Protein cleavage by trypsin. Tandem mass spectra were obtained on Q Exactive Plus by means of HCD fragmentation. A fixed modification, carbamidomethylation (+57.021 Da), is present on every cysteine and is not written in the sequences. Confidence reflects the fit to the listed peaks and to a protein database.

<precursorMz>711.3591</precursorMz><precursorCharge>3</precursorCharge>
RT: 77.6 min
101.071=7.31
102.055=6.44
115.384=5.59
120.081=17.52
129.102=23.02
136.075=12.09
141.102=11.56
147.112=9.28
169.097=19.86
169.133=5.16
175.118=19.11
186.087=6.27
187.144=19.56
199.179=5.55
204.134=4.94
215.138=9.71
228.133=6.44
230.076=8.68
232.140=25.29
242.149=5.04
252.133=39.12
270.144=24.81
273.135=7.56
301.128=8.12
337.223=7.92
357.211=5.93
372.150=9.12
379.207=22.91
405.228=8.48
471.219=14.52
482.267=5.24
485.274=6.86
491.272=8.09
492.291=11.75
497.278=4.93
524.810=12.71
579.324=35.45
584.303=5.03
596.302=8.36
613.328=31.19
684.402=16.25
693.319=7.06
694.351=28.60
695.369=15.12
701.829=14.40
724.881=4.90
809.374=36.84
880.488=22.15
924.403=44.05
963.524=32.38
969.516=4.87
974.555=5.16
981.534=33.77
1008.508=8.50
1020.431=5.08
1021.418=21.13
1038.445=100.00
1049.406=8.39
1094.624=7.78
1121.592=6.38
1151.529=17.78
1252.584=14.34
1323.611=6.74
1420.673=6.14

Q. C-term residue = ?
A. Arginine (R)

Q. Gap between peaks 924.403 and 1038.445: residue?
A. Observed 114.042, residue mass 114.043, matched to asparagine (N).

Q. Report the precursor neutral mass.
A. The m/z less the proton mass (1.00728), all multiplied by 3, is 2131.055 Da.

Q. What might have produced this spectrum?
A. KLDAGQVPATINDDDSLFGR
Estimated confidence: 0.99

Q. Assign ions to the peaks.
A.
101.071	immonium Q
120.081	immonium F
141.102	int. PA-CO
169.097	int. PA
175.118	y1
186.087	int. GQ
187.144	int. TI-CO
215.138	int. TI
228.133	int. QV
230.076	int. ND
232.140	y2
252.133	int. PAT-H2O
270.144	int. PAT
357.211	b3
372.150	int. DAGQ
379.207	y3
405.228	b8++
482.267	b10-H2O++
485.274	b5
491.272	b10++
492.291	y4
579.324	y5
596.302	b6-NH3
613.328	b6
694.351	y6
695.369	b7-NH3
701.829	y13-H2O++
809.374	y7
880.488	b9
924.403	y8
963.524	b10-H2O
981.534	b10
1020.431	y9-H2O
1021.418	y9-NH3
1038.445	y9
1094.624	b11
1151.529	y10
1252.584	y11
1323.611	y12
1420.673	y13

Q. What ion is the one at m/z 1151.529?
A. m/z 1151.529 is identified as y10, representing the last 10 residues (INDDDSLFGR), charge 1+.